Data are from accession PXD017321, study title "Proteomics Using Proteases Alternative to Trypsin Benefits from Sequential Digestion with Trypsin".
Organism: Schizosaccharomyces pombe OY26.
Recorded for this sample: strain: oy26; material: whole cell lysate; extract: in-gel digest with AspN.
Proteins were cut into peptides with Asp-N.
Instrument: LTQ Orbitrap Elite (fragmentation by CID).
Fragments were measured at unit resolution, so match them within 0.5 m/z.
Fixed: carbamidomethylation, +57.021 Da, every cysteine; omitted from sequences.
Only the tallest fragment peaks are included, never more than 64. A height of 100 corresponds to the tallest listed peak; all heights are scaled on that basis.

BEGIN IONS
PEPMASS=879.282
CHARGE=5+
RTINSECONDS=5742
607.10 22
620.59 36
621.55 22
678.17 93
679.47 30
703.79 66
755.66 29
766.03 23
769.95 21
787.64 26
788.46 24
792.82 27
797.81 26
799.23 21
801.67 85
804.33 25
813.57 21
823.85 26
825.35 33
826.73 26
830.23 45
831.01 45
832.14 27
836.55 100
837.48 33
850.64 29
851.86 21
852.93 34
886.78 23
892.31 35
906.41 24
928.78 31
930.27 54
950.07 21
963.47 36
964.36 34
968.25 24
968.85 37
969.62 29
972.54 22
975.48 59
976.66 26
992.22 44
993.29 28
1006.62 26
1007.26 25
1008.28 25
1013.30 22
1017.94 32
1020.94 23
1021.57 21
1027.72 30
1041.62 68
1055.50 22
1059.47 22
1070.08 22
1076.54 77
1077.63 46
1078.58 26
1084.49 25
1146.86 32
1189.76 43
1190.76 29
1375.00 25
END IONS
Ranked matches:
#1 DEMGMGKTIQTIALLLSEPRGKPTLVVAPVVAIMQWKEEI (confidence 0.60)
Labelled peaks: 1076.54 [y8] | 1077.63 [y8 13C] | 968.85 [y26(3+)] | 963.47 [y7 or b9] | 1059.47 [y8-NH3]